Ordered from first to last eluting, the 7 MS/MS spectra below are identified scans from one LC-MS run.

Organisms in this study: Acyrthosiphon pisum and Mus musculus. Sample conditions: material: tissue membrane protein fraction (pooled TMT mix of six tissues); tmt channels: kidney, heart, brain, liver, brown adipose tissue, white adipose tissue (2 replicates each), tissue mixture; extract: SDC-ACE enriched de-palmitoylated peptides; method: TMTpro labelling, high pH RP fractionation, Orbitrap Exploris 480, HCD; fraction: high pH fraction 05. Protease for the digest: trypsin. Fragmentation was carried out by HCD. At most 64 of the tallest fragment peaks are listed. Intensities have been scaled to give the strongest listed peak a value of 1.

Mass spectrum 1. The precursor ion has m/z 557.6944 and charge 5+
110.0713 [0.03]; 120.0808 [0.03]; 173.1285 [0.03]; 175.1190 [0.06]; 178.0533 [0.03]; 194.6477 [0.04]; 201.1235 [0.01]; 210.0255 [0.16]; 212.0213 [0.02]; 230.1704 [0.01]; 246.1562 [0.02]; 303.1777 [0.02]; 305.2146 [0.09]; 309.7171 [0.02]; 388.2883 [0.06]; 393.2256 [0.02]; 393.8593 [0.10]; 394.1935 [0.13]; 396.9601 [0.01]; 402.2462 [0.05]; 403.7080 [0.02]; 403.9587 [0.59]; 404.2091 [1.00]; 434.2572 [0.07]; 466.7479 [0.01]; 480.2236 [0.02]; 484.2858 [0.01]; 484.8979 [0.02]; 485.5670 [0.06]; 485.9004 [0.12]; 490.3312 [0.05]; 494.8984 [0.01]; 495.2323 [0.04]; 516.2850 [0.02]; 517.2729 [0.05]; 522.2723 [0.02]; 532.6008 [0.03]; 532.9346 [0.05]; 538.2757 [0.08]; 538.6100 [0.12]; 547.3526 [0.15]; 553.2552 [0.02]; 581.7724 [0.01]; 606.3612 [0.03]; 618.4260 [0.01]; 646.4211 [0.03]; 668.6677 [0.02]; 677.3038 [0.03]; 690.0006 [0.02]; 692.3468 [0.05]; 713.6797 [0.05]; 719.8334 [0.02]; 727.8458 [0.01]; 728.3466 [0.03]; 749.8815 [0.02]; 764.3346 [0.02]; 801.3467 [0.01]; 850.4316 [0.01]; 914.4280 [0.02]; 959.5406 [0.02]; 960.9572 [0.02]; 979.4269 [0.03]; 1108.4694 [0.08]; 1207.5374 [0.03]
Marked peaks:
ion	m/z
y1	175.1190
y2	303.1777
y3	402.2462
y4	517.2729
y5	677.3038
y6	764.3346
y8	979.4269
y9	1108.4694
y10	1207.5374
y15^3	690.0006
y16^3	713.6797
b2	490.3312
b3	547.3526
b4	646.4211
a4	618.4260
imm H	110.0713
whole tag	305.2146
Ranking:
- K(tmtpro)GGVASGM(ox)K(tmtpro)HVETNSC(cam)DVQR | fairly high
Bond coverage: 13 of 19
Source protein: Villin-1 (Vil1, Q62468)
Precursor neutral mass: 2783.436 Da

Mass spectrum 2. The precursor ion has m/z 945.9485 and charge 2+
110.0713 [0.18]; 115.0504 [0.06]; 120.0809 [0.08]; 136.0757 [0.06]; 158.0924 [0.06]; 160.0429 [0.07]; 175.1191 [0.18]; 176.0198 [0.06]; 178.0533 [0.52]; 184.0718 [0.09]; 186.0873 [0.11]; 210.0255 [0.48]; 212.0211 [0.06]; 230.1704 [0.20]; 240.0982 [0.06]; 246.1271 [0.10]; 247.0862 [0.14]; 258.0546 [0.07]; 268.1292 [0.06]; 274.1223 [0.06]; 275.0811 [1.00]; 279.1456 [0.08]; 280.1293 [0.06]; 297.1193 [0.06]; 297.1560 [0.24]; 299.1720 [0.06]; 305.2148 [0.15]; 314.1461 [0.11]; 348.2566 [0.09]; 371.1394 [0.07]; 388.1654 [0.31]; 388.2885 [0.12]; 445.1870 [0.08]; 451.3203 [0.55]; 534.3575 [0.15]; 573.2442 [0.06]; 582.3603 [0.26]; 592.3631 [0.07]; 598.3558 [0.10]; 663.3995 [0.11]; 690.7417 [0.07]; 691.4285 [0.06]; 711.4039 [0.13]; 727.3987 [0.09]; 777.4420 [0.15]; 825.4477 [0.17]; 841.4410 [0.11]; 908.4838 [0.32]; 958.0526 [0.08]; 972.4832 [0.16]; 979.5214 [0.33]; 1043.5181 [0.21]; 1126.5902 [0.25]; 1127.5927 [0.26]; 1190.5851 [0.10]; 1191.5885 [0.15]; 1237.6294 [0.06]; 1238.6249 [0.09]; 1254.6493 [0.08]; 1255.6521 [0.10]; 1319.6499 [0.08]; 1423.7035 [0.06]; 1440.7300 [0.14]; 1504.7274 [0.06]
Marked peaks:
ion	m/z
y1	451.3203
y2	582.3603
y3	711.4039
y4	825.4477
y5	972.4832
y6	1043.5181
y7	1190.5851
b2	275.0811
b3	388.1654
b4	445.1870
b5	573.2442
y5-64	908.4838
y6-64	979.5214
y7-64	1126.5902
y8-64	1254.6493
b2-17	258.0546
b3-17	371.1394
a2	247.0862
int. IGQ	299.1720
int. GQQ	314.1461
imm F	120.0809
whole tag	305.2148
y7-64 13C	1127.5927
y8-64 13C	1255.6521
Ranking:
- NC(cam)IGQQFAM(ox)NEMK(tmtpro) | fairly high
- NC(cam)IGQQFAMNEM(ox)K(tmtpro) | very low
The peaks do not settle the modification site.
Bond coverage: 11 of 12
Source protein: Cytochrome P450 4B1 (Cyp4b1, Q64462)
Precursor neutral mass: 1889.882 Da

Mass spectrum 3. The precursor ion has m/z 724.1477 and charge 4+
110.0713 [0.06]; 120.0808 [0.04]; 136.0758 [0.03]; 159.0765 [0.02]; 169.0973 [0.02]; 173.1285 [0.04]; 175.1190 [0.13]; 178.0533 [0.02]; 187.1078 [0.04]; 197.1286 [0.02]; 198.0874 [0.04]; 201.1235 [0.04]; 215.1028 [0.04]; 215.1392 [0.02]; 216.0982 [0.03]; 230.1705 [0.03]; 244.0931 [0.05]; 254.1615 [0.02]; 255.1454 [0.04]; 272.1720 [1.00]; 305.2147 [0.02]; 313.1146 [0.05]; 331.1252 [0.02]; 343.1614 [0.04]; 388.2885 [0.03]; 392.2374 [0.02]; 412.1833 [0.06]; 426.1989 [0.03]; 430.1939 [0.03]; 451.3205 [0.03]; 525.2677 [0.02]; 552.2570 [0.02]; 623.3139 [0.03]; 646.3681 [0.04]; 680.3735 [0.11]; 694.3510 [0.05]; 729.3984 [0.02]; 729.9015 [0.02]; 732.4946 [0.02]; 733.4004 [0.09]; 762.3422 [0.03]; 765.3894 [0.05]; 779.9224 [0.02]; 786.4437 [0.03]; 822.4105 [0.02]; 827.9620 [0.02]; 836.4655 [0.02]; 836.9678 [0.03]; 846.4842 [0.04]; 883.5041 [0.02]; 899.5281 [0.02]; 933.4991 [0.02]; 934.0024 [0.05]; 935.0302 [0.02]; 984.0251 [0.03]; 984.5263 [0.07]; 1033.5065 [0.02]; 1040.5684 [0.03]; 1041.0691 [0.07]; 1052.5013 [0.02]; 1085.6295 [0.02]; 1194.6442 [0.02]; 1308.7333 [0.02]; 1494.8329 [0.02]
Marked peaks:
ion	m/z
y1	175.1190
y2	272.1720
y6	680.3735
y9	1033.5065
y16^2	1040.5684
b2	215.1028
b3	343.1614
b4	430.1939
b21^3	836.4655
y2-18	254.1615
y2-17	255.1454
b4-18	412.1833
b5-18	525.2677
a2	187.1078
int. TG	159.0765
int. SI-28	173.1285
int. PV	197.1286
int. QS-18	198.0874
int. SI	201.1235
int. LT	215.1392
int. QS	216.0982
int. DQ	244.0931
int. DQS-18	313.1146
int. DQS	331.1252
int. SVIK(tmtpro)	732.4946
int. K(tmtpro)HTD	786.4437
imm H	110.0713
whole tag	305.2147
y16^2 13C	1041.0691
Ranking:
- VDQSILTGESVSVIK(tmtpro)HTDPVPDPR | fairly high
Bond coverage: 9 of 23
Precursor neutral mass: 2892.562 Da

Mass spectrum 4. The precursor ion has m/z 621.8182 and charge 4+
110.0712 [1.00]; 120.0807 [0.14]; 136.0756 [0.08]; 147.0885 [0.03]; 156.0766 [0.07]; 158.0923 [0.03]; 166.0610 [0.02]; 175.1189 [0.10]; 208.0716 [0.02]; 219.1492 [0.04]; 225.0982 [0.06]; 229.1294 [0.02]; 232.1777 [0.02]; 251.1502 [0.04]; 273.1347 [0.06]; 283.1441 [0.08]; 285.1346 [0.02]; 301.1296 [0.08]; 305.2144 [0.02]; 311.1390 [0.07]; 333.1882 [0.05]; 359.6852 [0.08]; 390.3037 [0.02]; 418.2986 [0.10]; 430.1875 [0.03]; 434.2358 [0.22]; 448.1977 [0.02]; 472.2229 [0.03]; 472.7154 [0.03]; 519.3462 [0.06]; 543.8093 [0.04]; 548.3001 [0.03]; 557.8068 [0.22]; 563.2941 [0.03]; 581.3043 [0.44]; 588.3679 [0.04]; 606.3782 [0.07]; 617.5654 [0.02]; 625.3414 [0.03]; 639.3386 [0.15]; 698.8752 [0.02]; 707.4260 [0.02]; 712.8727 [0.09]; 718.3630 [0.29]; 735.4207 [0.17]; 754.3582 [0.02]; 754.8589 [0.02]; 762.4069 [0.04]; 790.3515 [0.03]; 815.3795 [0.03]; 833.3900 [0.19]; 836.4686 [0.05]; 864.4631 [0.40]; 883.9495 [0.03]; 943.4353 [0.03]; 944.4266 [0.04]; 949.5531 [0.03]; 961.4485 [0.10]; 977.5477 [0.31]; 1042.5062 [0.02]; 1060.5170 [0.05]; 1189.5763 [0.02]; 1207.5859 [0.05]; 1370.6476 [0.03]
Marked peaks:
ion	m/z
y1	175.1189
y3	333.1882
y4	434.2358
y5	581.3043
y6	718.3630
y6^2	359.6852
y7	833.3900
y8	961.4485
y9	1060.5170
y10	1207.5859
y11	1370.6476
y12^2	754.3582
b1	418.2986
b2	519.3462
b3	606.3782
b4	735.4207
b5	864.4631
b6	977.5477
b7^2	557.8068
b8^2	639.3386
b9^2	712.8727
b10^2	762.4069
b12^2	883.9495
y1-17	158.0923
y2-17	229.1294
y5-18	563.2941
y7-18	815.3795
y8-18	943.4353
y8-17	944.4266
y8-18^2	472.2229
y8-17^2	472.7154
y9-18	1042.5062
y10-18	1189.5763
b3-18	588.3679
a1	390.3037
a4	707.4260
a5	836.4686
a6	949.5531
prec-17^4	617.5654
int. LH	251.1502
int. HY-28	273.1347
int. YF-28	283.1441
int. HF	285.1346
int. HY	301.1296
int. YF	311.1390
int. HYF	448.1977
imm H	110.0712
imm F	120.0807
imm Y	136.0756
whole tag	305.2144
y12^2 13C	754.8589
Ranking:
- (tmtpro)-ITSEELHYFVQN(deam)HFTSAR | high
Bond coverage: 16 of 17
Source protein: Cytochrome b-c1 complex subunit 2, mitochondrial (Uqcrc2, Q9DB77)
Precursor neutral mass: 2483.244 Da

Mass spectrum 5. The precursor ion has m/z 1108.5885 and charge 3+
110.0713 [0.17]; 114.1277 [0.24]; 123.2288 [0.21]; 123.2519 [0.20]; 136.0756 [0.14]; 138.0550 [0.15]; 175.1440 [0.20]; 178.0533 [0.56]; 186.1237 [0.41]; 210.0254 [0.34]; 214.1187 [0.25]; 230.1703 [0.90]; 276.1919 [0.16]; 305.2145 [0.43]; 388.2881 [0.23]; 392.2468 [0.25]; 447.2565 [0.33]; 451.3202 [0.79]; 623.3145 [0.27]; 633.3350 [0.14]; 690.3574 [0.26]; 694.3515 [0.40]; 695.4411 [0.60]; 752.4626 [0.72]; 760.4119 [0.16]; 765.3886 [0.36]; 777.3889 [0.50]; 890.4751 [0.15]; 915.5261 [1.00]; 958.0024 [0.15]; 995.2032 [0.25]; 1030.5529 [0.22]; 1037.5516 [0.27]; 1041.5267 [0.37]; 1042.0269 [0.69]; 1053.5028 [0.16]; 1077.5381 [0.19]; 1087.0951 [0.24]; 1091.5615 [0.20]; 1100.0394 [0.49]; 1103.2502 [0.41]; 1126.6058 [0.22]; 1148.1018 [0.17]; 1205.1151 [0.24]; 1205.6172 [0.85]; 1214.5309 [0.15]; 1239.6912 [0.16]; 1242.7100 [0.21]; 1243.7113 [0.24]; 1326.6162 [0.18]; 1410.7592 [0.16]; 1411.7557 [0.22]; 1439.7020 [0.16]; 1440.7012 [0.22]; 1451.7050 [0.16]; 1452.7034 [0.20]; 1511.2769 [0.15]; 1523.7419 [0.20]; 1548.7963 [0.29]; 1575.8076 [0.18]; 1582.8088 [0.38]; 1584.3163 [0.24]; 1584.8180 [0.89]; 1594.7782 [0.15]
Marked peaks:
ion	m/z
y1	451.3202
y3	695.4411
y4	752.4626
y5	915.5261
y6	1030.5529
y8	1242.7100
y22^3	1037.5516
b2	214.1187
b7	1126.6058
b8	1239.6912
b10	1410.7592
b16^2	1041.5267
b19^2	1205.1151
a2	186.1237
imm Y	136.0756
whole tag	305.2145
b16^2 13C	1042.0269
y8 13C	1243.7113
b10 13C	1411.7557
Ranking:
- NVESYTK(tmtpro)LGNPSRSEDVLDYGPFK(tmtpro) | fairly high
Bond coverage: 10 of 23
Source protein: Dolichyl-diphosphooligosaccharide--protein glycosyltransferase subunit 1 (Rpn1, Q91YQ5)
Precursor neutral mass: 3322.744 Da

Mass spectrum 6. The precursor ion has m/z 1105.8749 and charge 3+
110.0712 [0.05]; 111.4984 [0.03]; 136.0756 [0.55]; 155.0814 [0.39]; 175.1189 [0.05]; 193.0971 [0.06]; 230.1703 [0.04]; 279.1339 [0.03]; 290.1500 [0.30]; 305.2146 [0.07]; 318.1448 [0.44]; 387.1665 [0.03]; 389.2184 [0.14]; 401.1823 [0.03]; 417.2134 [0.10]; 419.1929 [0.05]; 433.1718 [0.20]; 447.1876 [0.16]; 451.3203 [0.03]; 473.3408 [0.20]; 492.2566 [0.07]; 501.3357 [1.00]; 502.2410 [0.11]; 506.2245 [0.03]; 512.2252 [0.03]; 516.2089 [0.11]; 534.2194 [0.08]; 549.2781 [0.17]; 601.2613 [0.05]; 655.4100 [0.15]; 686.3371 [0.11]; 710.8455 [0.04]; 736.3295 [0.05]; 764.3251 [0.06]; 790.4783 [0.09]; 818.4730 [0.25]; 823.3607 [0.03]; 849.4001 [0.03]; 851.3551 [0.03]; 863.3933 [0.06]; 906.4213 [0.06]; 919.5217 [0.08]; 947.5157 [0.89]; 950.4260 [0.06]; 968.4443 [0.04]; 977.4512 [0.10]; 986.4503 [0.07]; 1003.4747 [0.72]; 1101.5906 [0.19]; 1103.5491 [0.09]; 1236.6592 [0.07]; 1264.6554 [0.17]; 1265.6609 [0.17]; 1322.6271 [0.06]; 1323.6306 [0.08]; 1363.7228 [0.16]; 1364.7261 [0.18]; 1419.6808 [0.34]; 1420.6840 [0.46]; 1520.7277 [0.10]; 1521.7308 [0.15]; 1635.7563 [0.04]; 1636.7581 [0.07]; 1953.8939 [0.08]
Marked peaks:
ion	m/z
y1	175.1189
y4	492.2566
y5	549.2781
y6	686.3371
y7	849.4001
y8	906.4213
y9	1003.4747
y9^2	502.2410
y12	1322.6271
y13	1419.6808
y14	1520.7277
y15	1635.7563
b2	501.3357
b4	655.4100
b5	818.4730
b6	947.5157
b8	1101.5906
b9	1264.6554
b10	1363.7228
y9-17	986.4503
y18-17^2	968.4443
a2	473.3408
a5	790.4783
a6	919.5217
a9	1236.6592
int. PG	155.0814
int. PGY	318.1448
int. VPGY	417.2134
int. TPGY	419.1929
int. PGYD	433.1718
int. PGYE	447.1876
int. PGYHG	512.2252
int. PGYDT	534.2194
int. PGYEPG	601.2613
imm H	110.0712
imm Y	136.0756
whole tag	305.2146
b9 13C	1265.6609
y12 13C	1323.6306
b10 13C	1364.7261
y13 13C	1420.6840
y14 13C	1521.7308
Ranking:
- (tmtpro)-PVPGYEPGYVPGYDTPGYVPGYHGPGYR | high
Bond coverage: 18 of 27
Source protein: Contactin-associated protein 1 (Cntnap1, O54991)
Precursor neutral mass: 3314.603 Da

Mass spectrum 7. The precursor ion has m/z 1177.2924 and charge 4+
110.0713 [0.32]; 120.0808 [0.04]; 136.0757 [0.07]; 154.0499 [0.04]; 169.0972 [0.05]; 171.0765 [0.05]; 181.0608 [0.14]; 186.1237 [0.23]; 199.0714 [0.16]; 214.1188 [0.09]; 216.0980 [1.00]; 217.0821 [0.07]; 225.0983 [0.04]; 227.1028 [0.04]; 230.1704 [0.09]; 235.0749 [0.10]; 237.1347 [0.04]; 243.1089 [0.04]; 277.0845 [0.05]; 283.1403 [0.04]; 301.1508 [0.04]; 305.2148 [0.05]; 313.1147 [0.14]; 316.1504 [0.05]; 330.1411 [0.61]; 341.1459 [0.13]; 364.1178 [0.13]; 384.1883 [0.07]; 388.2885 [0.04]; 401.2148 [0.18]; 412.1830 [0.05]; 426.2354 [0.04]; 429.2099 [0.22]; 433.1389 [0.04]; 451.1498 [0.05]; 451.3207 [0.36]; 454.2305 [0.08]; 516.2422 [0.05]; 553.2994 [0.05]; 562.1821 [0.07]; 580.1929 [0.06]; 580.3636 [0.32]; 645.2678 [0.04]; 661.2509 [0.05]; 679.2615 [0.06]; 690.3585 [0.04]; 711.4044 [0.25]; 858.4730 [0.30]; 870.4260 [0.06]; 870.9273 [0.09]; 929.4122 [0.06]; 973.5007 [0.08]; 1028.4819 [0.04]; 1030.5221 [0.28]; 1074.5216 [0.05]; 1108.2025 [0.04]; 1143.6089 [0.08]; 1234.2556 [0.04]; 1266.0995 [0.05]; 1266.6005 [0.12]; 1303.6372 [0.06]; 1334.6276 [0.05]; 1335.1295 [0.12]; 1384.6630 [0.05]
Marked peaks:
ion	m/z
y1	451.3207
y2	580.3636
y3	711.4044
y4	858.4730
y5	973.5007
y6	1030.5221
y7	1143.6089
y8	1303.6372
y12^2	870.4260
y20^2	1266.0995
y21^2	1334.6276
b2	216.0980
b3	330.1411
b4	429.2099
b5	516.2422
b2-17	199.0714
b3-17	313.1147
b4-17	412.1830
b6-18	645.2678
a4	401.2148
int. NV-28	186.1237
int. NV	214.1188
int. ES	217.0821
int. PE	227.1028
int. SM(ox)	235.0749
int. VH	237.1347
int. QN	243.1089
int. M(ox)E	277.0845
int. NVS-18	283.1403
int. NVS	301.1508
int. SEV	316.1504
int. PEN	341.1459
int. SM(ox)E	364.1178
int. SM(ox)ES	451.1498
int. PENI	454.2305
int. PENIV	553.2994
int. PENIVH	690.3585
imm H	110.0713
imm F	120.0808
imm Y	136.0757
whole tag	305.2148
y12^2 13C	870.9273
y20^2 13C	1266.6005
y21^2 13C	1335.1295
Ranking:
- SQNVSM(ox)ESEVYDTPENIVHGSGSQLFDHVAEC(cam)LGDFMEK(tmtpro) | fairly high
Bond coverage: 15 of 38
Source protein: Hexokinase-1 (Hk1, P17710)
Precursor neutral mass: 4705.140 Da